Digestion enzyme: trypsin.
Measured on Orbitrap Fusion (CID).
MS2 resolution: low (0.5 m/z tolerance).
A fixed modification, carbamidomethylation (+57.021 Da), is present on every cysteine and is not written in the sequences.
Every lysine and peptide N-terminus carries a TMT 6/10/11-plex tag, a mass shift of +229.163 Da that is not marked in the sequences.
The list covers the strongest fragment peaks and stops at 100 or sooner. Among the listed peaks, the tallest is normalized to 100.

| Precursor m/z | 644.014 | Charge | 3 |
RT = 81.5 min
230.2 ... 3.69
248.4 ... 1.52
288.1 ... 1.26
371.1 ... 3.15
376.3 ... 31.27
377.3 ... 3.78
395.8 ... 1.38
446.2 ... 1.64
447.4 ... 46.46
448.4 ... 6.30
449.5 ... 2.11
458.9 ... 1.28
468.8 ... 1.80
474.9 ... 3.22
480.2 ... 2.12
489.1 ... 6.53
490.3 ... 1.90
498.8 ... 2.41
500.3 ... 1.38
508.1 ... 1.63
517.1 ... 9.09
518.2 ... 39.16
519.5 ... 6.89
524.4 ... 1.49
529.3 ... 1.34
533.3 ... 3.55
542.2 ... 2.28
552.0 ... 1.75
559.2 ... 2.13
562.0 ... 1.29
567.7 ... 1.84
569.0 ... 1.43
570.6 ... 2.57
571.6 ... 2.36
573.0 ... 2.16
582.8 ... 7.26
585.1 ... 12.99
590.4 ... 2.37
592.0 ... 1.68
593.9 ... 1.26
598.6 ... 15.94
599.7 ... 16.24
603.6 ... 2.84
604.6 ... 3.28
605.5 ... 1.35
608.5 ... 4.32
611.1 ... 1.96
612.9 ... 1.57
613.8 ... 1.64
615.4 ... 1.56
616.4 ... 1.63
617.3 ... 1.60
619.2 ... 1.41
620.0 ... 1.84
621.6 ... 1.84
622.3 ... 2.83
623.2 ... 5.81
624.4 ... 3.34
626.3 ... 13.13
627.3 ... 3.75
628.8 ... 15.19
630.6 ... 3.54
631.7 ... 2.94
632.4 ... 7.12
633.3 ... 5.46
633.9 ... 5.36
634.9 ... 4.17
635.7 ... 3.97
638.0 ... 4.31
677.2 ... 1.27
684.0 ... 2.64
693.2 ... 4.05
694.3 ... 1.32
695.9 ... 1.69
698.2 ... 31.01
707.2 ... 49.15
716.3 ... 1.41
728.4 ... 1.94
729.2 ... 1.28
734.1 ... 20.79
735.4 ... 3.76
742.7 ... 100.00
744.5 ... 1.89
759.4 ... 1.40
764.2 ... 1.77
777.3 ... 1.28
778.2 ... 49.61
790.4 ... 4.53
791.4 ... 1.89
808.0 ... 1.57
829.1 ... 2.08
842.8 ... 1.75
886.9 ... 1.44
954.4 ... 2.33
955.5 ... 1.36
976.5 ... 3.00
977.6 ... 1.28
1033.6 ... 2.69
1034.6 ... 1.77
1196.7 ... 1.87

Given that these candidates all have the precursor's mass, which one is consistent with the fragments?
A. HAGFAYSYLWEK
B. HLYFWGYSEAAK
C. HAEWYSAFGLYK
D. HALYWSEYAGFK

Best fit: B

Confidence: almost certain
Explained peaks: y1 = 376.3; y1 iso1 = 377.3; y2 = 447.4; y2 iso1 = 448.4; b2 = 480.2; b6++ = 517.1; y3 = 518.2; b7++ = 598.6; b3-NH3 = 626.3; b3-NH3 iso1 = 627.3; b9++ = 707.2; y5 or b10-NH3++ = 734.1; b10++ = 742.7; b11++ = 778.2; b4 = 790.4; b4 iso1 = 791.4; y7 = 954.4; y7 iso1 = 955.5; b5 = 976.5; b5 iso1 = 977.6; b6 = 1033.6; b6 iso1 = 1034.6